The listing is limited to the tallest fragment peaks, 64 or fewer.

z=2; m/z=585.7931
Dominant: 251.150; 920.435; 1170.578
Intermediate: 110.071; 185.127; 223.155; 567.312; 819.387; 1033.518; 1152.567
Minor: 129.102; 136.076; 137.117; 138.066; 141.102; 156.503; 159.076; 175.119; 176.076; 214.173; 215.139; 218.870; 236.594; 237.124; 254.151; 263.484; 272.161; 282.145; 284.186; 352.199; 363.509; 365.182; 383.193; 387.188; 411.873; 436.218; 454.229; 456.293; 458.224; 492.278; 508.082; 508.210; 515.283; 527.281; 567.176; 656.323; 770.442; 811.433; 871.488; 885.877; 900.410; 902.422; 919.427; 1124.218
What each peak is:
| m/z | ion |
|---|---|
| 185.127 | y1+ +R[Label:13C(6)15N(4)] |
| 527.281 | y4+ +NVE |
| 656.323 | y5+ +E |
| 819.387 | y6+ +Y |
| 920.435 | y7+ +T |
| 1033.518 | y8+ +L |
| 251.150 | b2+ +HL |
| 352.199 | b3+ +T |
| 902.422 | y7-H2O+ |
| 223.155 | a2+ |
| 1170.578 | parent+ |
| 215.139 | int. LT |
| 110.071 | immonium H |
| 136.076 | immonium Y |
Sequence: HLTYENVER[Label:13C(6)15N(4)] (very high, 99%)
Modified residues: a heavy SILAC label on R9; Chemical formula: C44[13C]6H77N11[15N]4O17; Precursor mass error: +1.0 ppm; Matched intensity: 72%; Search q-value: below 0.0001

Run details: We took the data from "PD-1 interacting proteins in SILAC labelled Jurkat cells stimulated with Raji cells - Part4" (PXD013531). Biological source: Homo sapiens. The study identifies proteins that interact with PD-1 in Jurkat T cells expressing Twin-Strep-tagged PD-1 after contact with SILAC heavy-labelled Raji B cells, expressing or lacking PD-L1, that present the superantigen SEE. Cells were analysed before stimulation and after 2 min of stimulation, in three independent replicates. Recorded for this sample: strain: Jurkat T cells with heavy-labelled Raji B cells; material: PD-1-OST affinity-purified complexes from cell lysate; extract: Strep-Tactin affinity purification. The enzyme used for digestion was trypsin. These spectra were measured on Orbitrap Fusion Lumos. Note that fragments of known charge are reported as if singly charged.